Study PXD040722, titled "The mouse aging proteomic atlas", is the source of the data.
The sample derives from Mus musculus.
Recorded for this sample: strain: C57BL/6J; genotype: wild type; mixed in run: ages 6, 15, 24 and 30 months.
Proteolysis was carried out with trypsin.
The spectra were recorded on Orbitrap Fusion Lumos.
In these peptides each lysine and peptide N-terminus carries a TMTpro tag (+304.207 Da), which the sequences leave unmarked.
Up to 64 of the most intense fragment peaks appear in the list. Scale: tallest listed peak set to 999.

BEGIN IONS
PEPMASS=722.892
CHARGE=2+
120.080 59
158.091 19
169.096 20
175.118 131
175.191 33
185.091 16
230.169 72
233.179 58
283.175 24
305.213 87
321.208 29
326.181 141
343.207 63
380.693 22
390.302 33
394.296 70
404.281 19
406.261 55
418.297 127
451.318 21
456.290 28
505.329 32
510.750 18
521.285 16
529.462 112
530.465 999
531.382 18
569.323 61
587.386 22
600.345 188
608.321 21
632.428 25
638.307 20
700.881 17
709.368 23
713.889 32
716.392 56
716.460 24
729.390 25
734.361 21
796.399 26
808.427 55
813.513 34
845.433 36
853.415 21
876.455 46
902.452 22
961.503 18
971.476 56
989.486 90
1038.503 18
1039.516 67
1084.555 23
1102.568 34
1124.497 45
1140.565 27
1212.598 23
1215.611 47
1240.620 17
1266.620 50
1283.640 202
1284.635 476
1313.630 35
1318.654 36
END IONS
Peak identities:
  175.118 y1
  343.207 y3
  456.290 y4
  600.345 y6
  729.390 y7
  876.455 y8
  1039.516 y9
  406.261 b1
  569.323 b2
  716.392 b3
  845.433 b4
  902.452 b5
  989.486 b6
  1102.568 b7
  158.091 y1-NH3
  326.181 y3-NH3
  971.476 b6-H2O
  1084.555 b7-H2O
  713.889 prec-H2O++
  120.080 immonium F
  305.213 tag ion
Likeliest peptide: TYFQ[+0.9840]GSLPAR (very strong, 99%)
Mods: deamidation on Q4
Backbone bonds with an ion: 8 of 9
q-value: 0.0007
Taxon: Mus musculus
Observed mass: 1443.769 Da
Order taken from the database: P8-A9